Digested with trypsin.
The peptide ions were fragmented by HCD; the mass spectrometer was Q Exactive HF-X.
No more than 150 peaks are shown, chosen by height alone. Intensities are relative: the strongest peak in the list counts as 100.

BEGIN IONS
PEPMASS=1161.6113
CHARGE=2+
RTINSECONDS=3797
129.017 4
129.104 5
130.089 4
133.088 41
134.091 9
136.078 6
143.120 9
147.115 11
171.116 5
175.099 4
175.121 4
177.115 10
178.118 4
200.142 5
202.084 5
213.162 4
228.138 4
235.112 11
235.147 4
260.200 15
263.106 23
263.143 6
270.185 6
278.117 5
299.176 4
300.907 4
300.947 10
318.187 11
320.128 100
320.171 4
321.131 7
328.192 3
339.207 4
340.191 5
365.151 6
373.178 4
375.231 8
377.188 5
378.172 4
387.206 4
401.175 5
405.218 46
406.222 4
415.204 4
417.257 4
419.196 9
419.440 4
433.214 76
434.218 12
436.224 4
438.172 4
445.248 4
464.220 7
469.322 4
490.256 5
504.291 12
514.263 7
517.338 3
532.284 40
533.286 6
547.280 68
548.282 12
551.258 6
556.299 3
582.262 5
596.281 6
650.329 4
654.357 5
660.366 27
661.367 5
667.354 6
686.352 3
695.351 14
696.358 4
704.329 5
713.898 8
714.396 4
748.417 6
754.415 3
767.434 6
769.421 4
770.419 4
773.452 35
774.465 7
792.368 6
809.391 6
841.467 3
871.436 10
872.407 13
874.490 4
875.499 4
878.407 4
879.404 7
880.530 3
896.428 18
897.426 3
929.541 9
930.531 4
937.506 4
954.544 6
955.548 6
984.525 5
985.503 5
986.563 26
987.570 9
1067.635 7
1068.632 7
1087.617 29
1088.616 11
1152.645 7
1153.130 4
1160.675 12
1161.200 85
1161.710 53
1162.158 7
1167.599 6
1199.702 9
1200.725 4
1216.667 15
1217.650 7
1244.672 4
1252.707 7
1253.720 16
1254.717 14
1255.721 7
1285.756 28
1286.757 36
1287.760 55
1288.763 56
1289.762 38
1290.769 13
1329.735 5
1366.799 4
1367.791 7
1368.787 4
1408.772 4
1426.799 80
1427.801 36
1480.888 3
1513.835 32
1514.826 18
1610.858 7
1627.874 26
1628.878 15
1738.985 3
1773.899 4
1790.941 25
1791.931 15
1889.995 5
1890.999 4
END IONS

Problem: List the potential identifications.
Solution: DFGIVYNSPLETGGVLIGDDIK
Est. probability: 99%

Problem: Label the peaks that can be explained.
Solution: 129.10 is y1-H2O | 130.09 is y1-NH3 | 136.08 is imm(Y) | 143.12 is int. GI-CO | 147.12 is y1 | 171.12 is int. GI | 202.08 is int. NS | 213.16 is int. IV | 235.11 is a2 | 235.15 is int. VY-CO | 260.20 is y2 | 263.11 is b2 | 263.14 is int. VY | 270.19 is int. GIV | 278.12 is int. YN | 318.19 is int. FGI | 320.13 is b3 | 321.13 is b3 iso1 | 340.19 is int. PLE | 365.15 is int. YNS | 375.23 is y3 | 377.19 is int. VYN | 401.18 is int. IGDD | 405.22 is a4 | 406.22 is a4 iso1 | 415.20 is b4-H2O | 417.26 is int. FGIV | 433.21 is b4 | 434.22 is b4 iso1 | 464.22 is int. VYNS | 490.26 is y4 | 504.29 is a5 | 532.28 is b5 | 533.29 is b5 iso1 | 547.28 is y5 | 548.28 is y5 iso1 | 660.37 is y6 | 661.37 is y6 iso1 | 667.35 is a6 | 695.35 is b6 | 696.36 is b6 iso1 | 713.90 is y14 2+ | 714.40 is y14 2+ iso1 | 748.42 is y15-H2O 2+ | 773.45 is y7 | 792.37 is b7-NH3 | 809.39 is b7 | 878.41 is b8-H2O | 879.40 is b8-NH3 | 896.43 is b8 | 897.43 is b8 iso1 | 929.54 is y9 | 986.56 is y10 | 987.57 is y10 iso1 | 1087.62 is y11 | 1088.62 is y11 iso1 | 1216.67 is y12 | 1329.74 is y13 | 1408.77 is y14-H2O | 1426.80 is y14 | 1427.80 is y14 iso1 | 1513.84 is y15 | 1514.83 is y15 iso1 | 1610.86 is y16-NH3 | 1627.87 is y16 | 1628.88 is y16 iso1 | 1773.90 is y17-NH3 | 1790.94 is y17 | 1791.93 is y17 iso1 | 1890.00 is y18 | 1891.00 is y18 iso1

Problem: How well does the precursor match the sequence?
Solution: Calc. m/z 1161.5968, error +12.5 ppm.

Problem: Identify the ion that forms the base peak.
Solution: The peak at m/z 320.128 is the ion b3, which here means the first 3 residues (DFG), charge 1+.

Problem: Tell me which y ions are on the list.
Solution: y1, y2, y3, y4, y5, y6, y7, y9, y10, y11, y12, y13, y14, y15, y16, y17 and y18.